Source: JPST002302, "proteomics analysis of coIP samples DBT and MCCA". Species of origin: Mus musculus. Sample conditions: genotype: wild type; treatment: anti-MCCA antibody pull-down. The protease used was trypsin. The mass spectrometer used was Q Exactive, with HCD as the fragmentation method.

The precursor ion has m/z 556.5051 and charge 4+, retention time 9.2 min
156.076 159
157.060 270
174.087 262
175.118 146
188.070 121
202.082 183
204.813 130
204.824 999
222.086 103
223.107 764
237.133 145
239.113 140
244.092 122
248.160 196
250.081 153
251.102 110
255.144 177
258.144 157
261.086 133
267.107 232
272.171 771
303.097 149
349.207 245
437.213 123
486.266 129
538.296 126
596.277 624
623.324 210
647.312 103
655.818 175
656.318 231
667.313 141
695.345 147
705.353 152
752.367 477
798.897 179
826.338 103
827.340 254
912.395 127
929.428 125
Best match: none found